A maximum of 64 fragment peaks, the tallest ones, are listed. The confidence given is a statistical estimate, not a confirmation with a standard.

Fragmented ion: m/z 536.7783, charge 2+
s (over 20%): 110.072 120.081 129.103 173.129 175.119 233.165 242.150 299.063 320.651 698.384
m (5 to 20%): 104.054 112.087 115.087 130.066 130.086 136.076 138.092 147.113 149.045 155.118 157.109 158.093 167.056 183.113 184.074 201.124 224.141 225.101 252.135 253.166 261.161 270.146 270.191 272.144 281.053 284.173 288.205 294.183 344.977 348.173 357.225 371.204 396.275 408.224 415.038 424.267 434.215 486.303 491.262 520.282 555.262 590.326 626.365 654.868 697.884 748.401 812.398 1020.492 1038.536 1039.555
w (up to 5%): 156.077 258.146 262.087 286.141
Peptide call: IFSAVM(ox)NFK
Confidence: 99%
Also possible: none found
Precursor error: -0.2 ppm | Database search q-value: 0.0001 | Protein match: Elongation factor 2 (cot-3, Q96X45) | Precursor neutral mass: 1071.542 Da | Order not shown by the fragments: I1-F2, S3-V5
Matched peaks: {"147.11": "y1", "294.18": "y2", "408.22": "y3", "555.26": "y4", "812.40": "y7", "261.16": "b2", "129.10": "y1-H2O", "130.09": "y1-NH3", "491.26": "y4-CH4SO", "748.40": "y7-CH4SO", "233.17": "a2", "258.15": "internal-SAV", "104.05": "immonium M", "120.08": "immonium F"}

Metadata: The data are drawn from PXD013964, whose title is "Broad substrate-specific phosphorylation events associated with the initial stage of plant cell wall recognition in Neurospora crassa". Species sampled: Neurospora crassa. Conditions of this sample: strain: FGSC 2489; genotype: wild type; medium: Vogel's salts, pre-grown on 2% sucrose; treatment: D-xylose; dose: 2 mM; time: 2 minute; extract: IMAC phosphopeptide enrichment. Digest: trypsin. The spectra were recorded on Q Exactive.